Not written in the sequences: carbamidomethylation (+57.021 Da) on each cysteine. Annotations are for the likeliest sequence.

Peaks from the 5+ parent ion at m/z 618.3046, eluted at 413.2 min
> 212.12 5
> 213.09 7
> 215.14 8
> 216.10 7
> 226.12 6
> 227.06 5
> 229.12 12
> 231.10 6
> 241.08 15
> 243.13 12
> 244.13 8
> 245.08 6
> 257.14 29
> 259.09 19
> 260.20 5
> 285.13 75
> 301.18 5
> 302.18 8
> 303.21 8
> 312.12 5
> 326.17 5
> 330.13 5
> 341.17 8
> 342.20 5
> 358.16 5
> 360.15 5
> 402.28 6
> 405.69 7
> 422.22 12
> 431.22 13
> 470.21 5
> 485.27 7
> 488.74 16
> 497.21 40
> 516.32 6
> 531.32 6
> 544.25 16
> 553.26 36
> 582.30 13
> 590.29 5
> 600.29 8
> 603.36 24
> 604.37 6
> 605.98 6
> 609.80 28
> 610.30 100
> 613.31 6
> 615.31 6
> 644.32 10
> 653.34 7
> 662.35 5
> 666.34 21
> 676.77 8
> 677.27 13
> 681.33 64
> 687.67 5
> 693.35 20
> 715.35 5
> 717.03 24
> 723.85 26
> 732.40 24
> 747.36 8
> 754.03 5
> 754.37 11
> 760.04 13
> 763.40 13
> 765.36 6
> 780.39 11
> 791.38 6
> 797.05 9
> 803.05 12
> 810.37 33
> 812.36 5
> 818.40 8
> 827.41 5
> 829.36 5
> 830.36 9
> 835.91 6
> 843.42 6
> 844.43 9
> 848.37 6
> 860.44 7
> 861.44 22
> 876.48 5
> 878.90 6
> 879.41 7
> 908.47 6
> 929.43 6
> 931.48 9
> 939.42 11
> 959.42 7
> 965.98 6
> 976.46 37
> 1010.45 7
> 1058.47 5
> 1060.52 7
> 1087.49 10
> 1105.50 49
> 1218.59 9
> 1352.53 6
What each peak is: 303.21 [y_2 +RK]; 402.28 [y_3 +V]; 516.32 [y_4 +N]; 603.36 [y_5 +S]; 302.18 [y_5(2+)]; 732.40 [y_6 +E]; 861.44 [y_7 +E]; 431.22 [y_7(2+)]; 976.46 [y_8 +D]; 488.74 [y_8(2+)]; 1105.50 [y_9 +E]; 553.26 [y_9(2+)]; 1218.59 [y_10 +I]; 609.80 [y_10(2+)]; 666.34 [y_11(2+) +L]; 723.85 [y_12(2+) +D]; 780.39 [y_13(2+) +I]; 844.43 [y_14(2+) +Q]; 908.47 [y_15(2+) +K]; 605.98 [y_15(3+)]; 965.98 [y_16(2+) +D]; 644.32 [y_16(3+)]; 693.35 [y_17(3+) +F]; 717.03 [y_18(3+) +A]; 760.04 [y_19(3+) +E]; 803.05 [y_20(3+) +E]; 285.13 [b_2 +HF]; 497.21 [b_4 +PD]; 610.30 [b_5 +L]; 681.33 [b_6 +A]; 341.17 [b_6(2+)]; 810.37 [b_7 +E]; 405.69 [b_7(2+)]; 939.42 [b_8 +E]; 1010.45 [b_9 +A]; 878.90 [b_15(2+)]; 843.42 [y_7-H2O]; 422.22 [y_7-H2O(2+)]; 1087.49 [y_9-H2O]; 544.25 [y_9-H2O(2+)]; 835.91 [y_14-NH3(2+)]; 257.14 [a_2]; 582.30 [a_5]; 653.34 [a_6]; 213.09 [int PD]; 215.14 [int IE-CO]; 227.06 [int ED-H2O]; 229.12 [int DL]; 231.10 [int EE-CO]; 241.08 [int EE-H2O]; 243.13 [int IE]; 244.13 [int DK]; 245.08 [int ED]; 259.09 [int EE]; 312.12 [int AEE-H2O]; 326.17 [int PDL]; 330.13 [int AEE]; 342.20 [int IDL]; 358.16 [int IED]; 360.15 [int FPD]; 485.27 [int DKQI]; 879.41 [b_15(2+) 13C]
Sequence: HFPDLAEEAFDKQIDLIEDEESNVRK
Posterior probability: 0.99
Molecular formula: C135H207N35O48
Theoretical neutral mass: 3086.4833 Da
Mass error: +1.1 ppm
Protein match: Apoptosis inhibitor 5 (TRIADDRAFT_62351, B3SDJ2)
Observed mass: 3086.487 Da

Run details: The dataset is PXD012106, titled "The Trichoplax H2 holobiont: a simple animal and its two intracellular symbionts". organism=Trichoplax sp. H2. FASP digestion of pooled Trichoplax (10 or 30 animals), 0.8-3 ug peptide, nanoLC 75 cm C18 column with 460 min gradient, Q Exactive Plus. Recorded for this sample: material: whole animals. Protein digestion was performed with trypsin. The data were collected using HCD fragmentation.